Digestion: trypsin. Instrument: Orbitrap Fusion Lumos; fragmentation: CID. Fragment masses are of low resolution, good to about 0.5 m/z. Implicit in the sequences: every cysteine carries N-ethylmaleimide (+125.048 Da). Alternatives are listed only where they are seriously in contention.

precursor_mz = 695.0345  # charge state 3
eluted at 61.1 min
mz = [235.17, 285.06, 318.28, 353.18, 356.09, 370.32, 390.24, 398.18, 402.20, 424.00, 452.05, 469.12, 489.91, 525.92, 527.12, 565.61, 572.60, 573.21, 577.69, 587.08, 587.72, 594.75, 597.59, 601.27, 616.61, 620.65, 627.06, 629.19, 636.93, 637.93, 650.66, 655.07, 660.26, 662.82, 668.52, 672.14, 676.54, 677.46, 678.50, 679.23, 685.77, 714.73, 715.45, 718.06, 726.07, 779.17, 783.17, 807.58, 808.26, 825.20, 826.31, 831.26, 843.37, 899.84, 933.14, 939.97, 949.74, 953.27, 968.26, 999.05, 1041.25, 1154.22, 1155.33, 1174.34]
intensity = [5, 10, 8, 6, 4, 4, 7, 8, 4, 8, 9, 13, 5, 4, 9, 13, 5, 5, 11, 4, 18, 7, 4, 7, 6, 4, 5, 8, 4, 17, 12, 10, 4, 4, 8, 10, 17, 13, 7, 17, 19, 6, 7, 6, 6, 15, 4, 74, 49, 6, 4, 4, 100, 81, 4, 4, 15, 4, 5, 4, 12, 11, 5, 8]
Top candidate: ANVIAGEAGGITQHIGAYNVK
Confidence in the match: very strong, 99%
Formula: C91H147N27O29
Theoretical neutral mass: 2082.0858 Da
Share of listed intensity explained: 51%
Bonds covered: 10 of 20
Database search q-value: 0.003
Peak annotations:
285.06  b3
398.18  b4
452.05  b5-NH3
469.12  b5
565.61  y10++
650.66  y12++
655.07  b7
660.26  b14++
679.23  y13++
714.73  y14++
779.17  y15++
783.17  b9
807.58  y16++
843.37  y17++
899.84  y18++
949.74  y19++
953.27  b11